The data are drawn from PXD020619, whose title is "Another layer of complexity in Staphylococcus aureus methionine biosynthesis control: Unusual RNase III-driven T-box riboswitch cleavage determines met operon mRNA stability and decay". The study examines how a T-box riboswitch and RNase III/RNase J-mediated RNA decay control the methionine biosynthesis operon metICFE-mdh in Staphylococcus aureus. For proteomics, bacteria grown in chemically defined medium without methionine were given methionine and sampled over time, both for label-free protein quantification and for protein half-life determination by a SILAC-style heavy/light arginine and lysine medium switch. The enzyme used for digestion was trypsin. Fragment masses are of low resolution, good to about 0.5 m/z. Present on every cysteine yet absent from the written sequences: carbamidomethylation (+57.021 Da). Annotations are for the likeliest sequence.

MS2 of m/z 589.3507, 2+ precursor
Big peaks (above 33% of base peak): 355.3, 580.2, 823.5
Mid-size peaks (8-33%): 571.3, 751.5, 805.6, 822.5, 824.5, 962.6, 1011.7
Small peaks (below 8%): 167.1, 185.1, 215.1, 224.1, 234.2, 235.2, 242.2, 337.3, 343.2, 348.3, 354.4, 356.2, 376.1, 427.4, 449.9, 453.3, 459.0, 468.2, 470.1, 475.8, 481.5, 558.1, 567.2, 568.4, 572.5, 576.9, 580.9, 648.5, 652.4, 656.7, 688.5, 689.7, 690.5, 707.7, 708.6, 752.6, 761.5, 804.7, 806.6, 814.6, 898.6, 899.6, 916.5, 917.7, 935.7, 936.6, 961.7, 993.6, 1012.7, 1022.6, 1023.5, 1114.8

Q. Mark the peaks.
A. 185.1 = y1 +R(+10), 242.2 = y2 +G, 355.3 = y3 +I, 751.5 = y7, 898.6 = y8 +F, 1011.7 = y9 +I, 427.4 = b3 +R(+10)IF, 708.6 = b6 +PAI, 823.5 = b7 +D, 936.6 = b8 +I, 337.3 = y3-H2O, 690.5 = b6-H2O, 805.6 = b7-H2O, 580.2 = parent-H2O²⁺, 356.2 = y3 M+1, 752.6 = y7 M+1, 824.5 = b7 M+1, 899.6 = y8 M+1, 1012.7 = y9 M+1

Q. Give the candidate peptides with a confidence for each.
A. {"R(+10)IFPAIDIGR(+10)": "99%"}